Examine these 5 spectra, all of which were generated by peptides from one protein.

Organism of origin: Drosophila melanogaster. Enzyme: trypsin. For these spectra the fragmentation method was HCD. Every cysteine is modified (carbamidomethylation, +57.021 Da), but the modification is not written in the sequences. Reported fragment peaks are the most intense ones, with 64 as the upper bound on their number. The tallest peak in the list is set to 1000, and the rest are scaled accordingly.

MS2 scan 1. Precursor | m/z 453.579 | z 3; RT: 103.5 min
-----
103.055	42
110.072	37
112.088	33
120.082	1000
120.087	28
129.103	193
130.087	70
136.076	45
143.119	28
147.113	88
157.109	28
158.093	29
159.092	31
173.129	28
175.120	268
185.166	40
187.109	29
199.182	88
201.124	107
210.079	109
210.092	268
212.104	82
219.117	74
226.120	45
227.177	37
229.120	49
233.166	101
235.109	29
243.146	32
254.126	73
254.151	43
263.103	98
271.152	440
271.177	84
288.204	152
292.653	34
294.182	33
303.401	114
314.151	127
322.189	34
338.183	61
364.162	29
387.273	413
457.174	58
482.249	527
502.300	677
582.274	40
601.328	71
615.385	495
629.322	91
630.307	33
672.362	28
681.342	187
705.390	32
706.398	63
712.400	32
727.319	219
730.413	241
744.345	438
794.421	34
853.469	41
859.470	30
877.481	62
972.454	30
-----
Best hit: RNPNFDLDVLR, probability 99%
Assigned peaks:
112.088 → imm. R-NH3
120.082 → imm. F
157.109 → y(1)-H2O
158.093 → y(1)-NH3
175.120 → y(1)
201.124 → int(DL-CO)
212.104 → int(NP)
229.120 → int(DL)
235.109 → int(FD-CO)
254.126 → b(2)-NH3
263.103 → int(FD)
271.152 → b(2)
271.177 → y(2)-NH3
288.204 → y(2)
364.162 → b(6)-NH3 2+
387.273 → y(3)
482.249 → b(4)
502.300 → y(4)
615.385 → y(5)
629.322 → b(5)
712.400 → y(6)-H2O
727.319 → b(6)-NH3
730.413 → y(6)
744.345 → b(6)
859.470 → y(7)-H2O
877.481 → y(7)
972.454 → b(8)

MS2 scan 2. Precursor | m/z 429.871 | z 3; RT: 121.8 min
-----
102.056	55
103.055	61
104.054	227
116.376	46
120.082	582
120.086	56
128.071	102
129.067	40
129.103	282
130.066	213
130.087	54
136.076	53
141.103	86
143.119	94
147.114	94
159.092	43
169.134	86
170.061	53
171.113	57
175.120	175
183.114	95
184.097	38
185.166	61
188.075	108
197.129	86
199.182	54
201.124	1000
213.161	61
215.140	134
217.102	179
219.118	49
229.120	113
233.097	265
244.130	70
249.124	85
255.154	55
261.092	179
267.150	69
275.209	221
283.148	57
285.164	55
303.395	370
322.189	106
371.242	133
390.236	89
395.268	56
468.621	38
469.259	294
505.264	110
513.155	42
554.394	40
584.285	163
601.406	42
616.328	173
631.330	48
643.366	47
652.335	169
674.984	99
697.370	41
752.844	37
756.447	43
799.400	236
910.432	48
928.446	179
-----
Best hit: DLMEFFDDKK, probability 99%
Assigned peaks:
102.056 → imm. E
104.054 → imm. M
120.082 → imm. F
129.103 → y(1)-H2O
130.087 → y(1)-NH3
147.114 → y(1)
201.124 → a(2)
229.120 → b(2)
244.130 → y(4)-H2O 2+
275.209 → y(2)
390.236 → y(3)
505.264 → y(4)
652.335 → y(5)
799.400 → y(6)
910.432 → y(7)-H2O
928.446 → y(7)

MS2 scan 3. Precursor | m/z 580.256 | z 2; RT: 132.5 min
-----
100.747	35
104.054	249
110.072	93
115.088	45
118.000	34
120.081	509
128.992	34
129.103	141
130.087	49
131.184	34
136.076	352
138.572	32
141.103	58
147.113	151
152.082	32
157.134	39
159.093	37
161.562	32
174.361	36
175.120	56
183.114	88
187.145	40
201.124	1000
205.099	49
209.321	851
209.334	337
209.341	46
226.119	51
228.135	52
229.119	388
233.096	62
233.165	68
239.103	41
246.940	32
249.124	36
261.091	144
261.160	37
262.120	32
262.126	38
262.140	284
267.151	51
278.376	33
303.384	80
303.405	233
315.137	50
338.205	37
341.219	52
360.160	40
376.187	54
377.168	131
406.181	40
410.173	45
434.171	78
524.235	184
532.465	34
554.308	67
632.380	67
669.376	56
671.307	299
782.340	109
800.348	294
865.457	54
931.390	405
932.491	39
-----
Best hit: DLMEFFDDK, probability 99%
Assigned peaks:
104.054 → imm. M
120.081 → imm. F
129.103 → y(1)-H2O
130.087 → y(1)-NH3
147.113 → y(1)
201.124 → a(2)
229.119 → b(2)
233.096 → int(ME-CO)
261.091 → int(ME)
262.140 → y(2)
360.160 → b(3)
377.168 → y(3)
410.173 → int(FFD)
524.235 → y(4)
671.307 → y(5)
782.340 → y(6)-H2O
800.348 → y(6)
931.390 → y(7)

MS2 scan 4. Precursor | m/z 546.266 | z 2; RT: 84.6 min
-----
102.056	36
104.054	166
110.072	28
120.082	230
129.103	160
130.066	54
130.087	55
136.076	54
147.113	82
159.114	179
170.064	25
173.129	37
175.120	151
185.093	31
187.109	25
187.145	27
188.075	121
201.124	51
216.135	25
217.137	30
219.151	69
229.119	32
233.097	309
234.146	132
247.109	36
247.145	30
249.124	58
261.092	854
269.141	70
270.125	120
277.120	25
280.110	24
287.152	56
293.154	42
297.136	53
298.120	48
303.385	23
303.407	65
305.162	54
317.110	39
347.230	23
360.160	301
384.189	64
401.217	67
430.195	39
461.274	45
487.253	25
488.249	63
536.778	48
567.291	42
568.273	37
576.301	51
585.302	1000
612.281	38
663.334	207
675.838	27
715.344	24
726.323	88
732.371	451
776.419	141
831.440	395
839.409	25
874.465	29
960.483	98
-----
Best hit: MEVFPSPER, probability 99%
Assigned peaks:
102.056 → imm. E
104.054 → imm. M
120.082 → imm. F
175.120 → y(1)
185.093 → int(PS)
201.124 → int(EV-CO)
219.151 → int(VF-CO)
229.119 → int(EV)
233.097 → a(2)
247.145 → int(VF)
261.092 → b(2)
293.154 → y(5) 2+
360.160 → b(3)
384.189 → y(3)-NH3
401.217 → y(3)
488.249 → y(4)
567.291 → y(5)-H2O
568.273 → y(5)-NH3
585.302 → y(5)
715.344 → y(6)-NH3
732.371 → y(6)
831.440 → y(7)
960.483 → y(8)
Another precursor seems to contribute: QWLSDNISK, charge 2, m/z 545.78; its peaks: y(1) 147.113, y(2) 234.146, y(3) 347.230, y(4) 461.274, y(5) 576.301, y(6) 663.334, y(7) 776.419

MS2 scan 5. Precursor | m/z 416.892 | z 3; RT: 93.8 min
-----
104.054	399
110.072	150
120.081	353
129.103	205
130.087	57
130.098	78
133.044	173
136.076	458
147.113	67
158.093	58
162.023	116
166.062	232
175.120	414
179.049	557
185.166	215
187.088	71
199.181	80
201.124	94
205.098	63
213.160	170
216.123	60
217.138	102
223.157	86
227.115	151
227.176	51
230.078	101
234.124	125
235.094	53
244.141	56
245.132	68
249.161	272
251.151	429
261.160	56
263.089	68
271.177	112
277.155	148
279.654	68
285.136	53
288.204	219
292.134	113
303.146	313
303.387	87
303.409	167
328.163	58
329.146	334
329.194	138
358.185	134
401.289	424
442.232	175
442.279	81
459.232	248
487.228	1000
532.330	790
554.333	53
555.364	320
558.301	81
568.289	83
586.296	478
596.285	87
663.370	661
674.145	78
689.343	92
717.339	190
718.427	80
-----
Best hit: SRNEVMMILR, probability 99%
Assigned peaks:
104.054 → imm. M
158.093 → y(1)-NH3
175.120 → y(1)
199.181 → int(IL-CO)
217.138 → int(MI-CO)
227.115 → b(2)-NH3
227.176 → int(IL)
235.094 → int(MM-CO)
244.141 → b(2)
245.132 → int(MI)
263.089 → int(MM)
271.177 → y(2)-NH3
285.136 → b(5)-NH3 2+
288.204 → y(2)
358.185 → b(3)
401.289 → y(3)
459.232 → a(4)
487.228 → b(4)
532.330 → y(4)
558.301 → a(5)
568.289 → b(5)-H2O
586.296 → b(5)
663.370 → y(5)
689.343 → a(6)
717.339 → b(6)

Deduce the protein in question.
Large ribosomal subunit protein uL29m (mRpL47, Q8T3V6).

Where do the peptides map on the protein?
DLMEFFDDK (58-66), DLMEFFDDKK (58-67), MEVFPSPER (118-126), SRNEVMMILR (224-233), RNPNFDLDVLR (234-244).

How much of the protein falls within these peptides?
40 of 271 residues (15%).